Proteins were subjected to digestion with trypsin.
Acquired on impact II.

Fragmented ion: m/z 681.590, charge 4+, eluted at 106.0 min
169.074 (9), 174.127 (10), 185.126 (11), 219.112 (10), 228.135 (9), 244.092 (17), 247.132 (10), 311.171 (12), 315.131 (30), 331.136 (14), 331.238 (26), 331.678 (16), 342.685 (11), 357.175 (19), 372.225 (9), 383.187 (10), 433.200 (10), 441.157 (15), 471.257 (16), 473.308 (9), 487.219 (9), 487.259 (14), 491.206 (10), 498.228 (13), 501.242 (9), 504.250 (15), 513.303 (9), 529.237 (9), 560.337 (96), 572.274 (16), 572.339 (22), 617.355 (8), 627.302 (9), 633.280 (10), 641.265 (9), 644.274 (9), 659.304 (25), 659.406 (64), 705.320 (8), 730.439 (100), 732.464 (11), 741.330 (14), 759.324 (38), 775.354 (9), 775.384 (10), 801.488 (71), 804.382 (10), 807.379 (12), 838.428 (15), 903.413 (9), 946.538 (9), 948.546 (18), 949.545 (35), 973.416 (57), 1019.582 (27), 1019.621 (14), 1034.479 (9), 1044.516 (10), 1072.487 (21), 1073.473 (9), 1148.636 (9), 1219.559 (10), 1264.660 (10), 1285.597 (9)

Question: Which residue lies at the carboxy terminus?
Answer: K (lysine).

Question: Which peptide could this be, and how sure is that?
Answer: AGWSLEDVDVFEINEAFAAVSAAIAK, probability 0.99

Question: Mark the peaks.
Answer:
730.44	y(8)
560.34	y(6)
801.49	y(9)
659.41	y(7)
973.42	b(9)
759.32	b(7)
315.13	internal NEA
1019.58	y(11)
331.24	y(3)
1072.49	b(10)
357.18	internal EIN
948.55	y(10)
244.09	internal NE
331.14	internal GWS
741.33	b(7)-18
185.13	internal AI
219.11	internal AF
1219.56	b(11)
1148.64	y(12)
473.31	y(5)
228.14	internal IN